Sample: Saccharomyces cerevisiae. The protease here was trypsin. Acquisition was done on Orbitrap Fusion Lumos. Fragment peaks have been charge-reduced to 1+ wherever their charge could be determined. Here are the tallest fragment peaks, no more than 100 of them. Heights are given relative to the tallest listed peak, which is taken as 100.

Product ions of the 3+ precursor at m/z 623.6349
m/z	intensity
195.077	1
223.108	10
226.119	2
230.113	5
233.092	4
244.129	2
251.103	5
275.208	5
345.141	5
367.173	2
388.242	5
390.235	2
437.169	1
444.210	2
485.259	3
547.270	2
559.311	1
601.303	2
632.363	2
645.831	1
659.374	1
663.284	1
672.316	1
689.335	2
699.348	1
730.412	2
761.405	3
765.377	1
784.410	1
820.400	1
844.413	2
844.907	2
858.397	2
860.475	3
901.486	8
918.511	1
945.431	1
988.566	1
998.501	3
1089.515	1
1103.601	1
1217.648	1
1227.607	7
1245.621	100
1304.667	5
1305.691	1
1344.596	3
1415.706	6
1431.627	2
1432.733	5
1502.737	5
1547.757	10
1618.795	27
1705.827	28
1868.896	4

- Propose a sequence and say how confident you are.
  YSADQSNDKVELEDKK
Certainty: 99%

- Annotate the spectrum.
  1705.827 [y15]; 1618.795 [y14]; 223.108 [a2]; 1547.757 [y13]; 1415.706 [y12-17]; 275.208 [y2]; 1304.667 [y11]; 1432.733 [y12]; 251.103 [b2]; 1868.896 [precursor]; 233.092 [b2-18]; 860.475 [y7]; 761.405 [y6]; 844.907 [y15-17^2+]; 632.363 [y5]; 844.413 [y15-18^2+]; 390.235 [y3]; 244.129 [int(DK)]; 988.566 [y8]; 1103.601 [y9]; 765.377 [y13-18^2+]; 1217.648 [y10]; 437.169 [b4]

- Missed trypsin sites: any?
  2; cleavage was missed after K9 and K15.

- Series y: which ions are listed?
  y2, y3, y5, y6, y7, y8, y9, y10, y11, y12, y13, y14 and y15.

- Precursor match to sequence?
  Theoretical m/z = 623.6339, thus error = +1.6 ppm.